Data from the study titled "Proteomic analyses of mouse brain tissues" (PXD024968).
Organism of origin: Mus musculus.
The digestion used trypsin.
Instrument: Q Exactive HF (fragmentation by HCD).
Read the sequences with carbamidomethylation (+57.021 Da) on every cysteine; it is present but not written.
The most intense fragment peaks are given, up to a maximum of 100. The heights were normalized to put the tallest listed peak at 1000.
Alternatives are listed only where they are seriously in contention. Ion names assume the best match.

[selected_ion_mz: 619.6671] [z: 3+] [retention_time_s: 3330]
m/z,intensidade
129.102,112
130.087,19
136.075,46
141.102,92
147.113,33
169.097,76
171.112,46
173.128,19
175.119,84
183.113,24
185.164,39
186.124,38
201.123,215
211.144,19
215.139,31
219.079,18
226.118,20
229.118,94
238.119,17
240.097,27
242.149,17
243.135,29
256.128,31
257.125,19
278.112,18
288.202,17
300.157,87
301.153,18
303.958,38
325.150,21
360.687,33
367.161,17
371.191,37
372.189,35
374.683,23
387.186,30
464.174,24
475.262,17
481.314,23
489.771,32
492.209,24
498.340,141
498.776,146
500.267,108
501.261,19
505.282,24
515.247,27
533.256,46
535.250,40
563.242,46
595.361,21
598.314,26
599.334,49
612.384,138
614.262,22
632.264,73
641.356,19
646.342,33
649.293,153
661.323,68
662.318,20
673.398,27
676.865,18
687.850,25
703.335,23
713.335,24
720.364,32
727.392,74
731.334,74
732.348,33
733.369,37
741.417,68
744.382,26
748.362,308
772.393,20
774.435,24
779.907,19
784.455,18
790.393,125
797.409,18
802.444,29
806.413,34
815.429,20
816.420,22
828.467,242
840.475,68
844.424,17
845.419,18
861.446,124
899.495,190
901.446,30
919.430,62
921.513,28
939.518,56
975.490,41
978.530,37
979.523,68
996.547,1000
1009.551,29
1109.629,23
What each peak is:
y1 175.12
y2 288.20
y4 498.34
y5 612.38
y6 741.42
y8 899.50
y9 996.55
y9++ 498.78
y10 1109.63
b2 186.12
b4 372.19
b5 535.25
b6 649.29
b6++ 325.15
b7 748.36
b7++ 374.68
b8 861.45
y4-NH3 481.31
y5-NH3 595.36
y9-H2O 978.53
y9-NH3 979.52
y9-H2O++ 489.77
b2-NH3 169.10
b6-NH3 632.26
b7-NH3 731.33
b8-NH3 844.42
a7 720.36
internal LP 211.14
internal PAS-H2O 238.12
internal PAS 256.13
internal YN 278.11
internal ADYN 464.17
internal DYNV 492.21
Y immonium 136.08
b8-NH3 M+1 845.42
Top hit: GKADYNVLPASENPLLR - near certain, 99%
Elemental formula: C82H133N23O26
Calculated monoisotopic mass: 1855.9792 Da
Share of listed intensity explained: 53%
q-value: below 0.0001
Measured neutral mass: 1855.979 Da
Likely also present: LEQQVDDLEGSLEQEK, 3+, precursor 620.63. Ions: y1 147.11, b2 243.14, b3 371.19, y4 533.26, b5 598.31, y5 646.34, y6 733.37, y7 790.39, y8 919.43